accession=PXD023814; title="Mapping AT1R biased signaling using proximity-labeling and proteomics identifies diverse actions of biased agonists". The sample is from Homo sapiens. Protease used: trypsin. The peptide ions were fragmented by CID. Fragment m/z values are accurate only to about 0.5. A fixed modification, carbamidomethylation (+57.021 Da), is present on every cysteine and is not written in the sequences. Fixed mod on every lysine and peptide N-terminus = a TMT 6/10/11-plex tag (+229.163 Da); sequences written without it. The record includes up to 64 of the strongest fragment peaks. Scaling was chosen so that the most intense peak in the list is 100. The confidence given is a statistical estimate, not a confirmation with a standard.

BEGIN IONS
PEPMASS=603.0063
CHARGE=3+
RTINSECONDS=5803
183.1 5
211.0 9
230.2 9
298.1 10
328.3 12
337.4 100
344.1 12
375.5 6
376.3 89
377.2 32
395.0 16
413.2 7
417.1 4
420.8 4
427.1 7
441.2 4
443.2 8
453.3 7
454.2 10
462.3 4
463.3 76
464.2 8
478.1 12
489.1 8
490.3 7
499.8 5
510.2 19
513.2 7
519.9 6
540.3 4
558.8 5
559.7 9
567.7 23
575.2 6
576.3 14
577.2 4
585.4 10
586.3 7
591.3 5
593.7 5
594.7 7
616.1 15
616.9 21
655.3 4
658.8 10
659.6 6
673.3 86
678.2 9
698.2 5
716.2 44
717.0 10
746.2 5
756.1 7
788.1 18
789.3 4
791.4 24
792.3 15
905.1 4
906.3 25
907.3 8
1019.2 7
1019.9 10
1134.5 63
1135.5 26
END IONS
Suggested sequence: FDWLDLDPLSK (prob. 99%)
PTMs: only the fixed ones
Elemental formula: C80[13C]8H133N15[15N]2O23
Theoretical neutral mass: 1805.9969 Da
Mass error: +0.1 ppm
Intensity explained: 67%
Backbone bonds with an ion: 9 of 10
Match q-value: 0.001
Protein match: Phosphatidylinositol 4-phosphate 3-kinase C2 domain-containing subunit alpha (PIK3C2A, O00443)
Location: 268-278
Organism: Homo sapiens
Residues the ladder does not order: F1-D2
Marked peaks: 337.4 -> y4++, 376.3 -> y1, 395.0 -> y5++, 454.2 -> b5++, 463.3 -> y2, 499.8 -> y7-H2O++, 510.2 -> b6++, 558.8 -> b7-H2O++, 567.7 -> b7++, 576.3 -> y3, 577.2 -> y3 M+1, 616.1 -> b8++, 655.3 -> y4-H2O, 658.8 -> y9++, 673.3 -> y4, 678.2 -> b3, 716.2 -> y10++ or b10++, 791.4 -> b4, 792.3 -> b4 M+1, 906.3 -> b5, 907.3 -> b5 M+1, 1134.5 -> b7, 1135.5 -> b7 M+1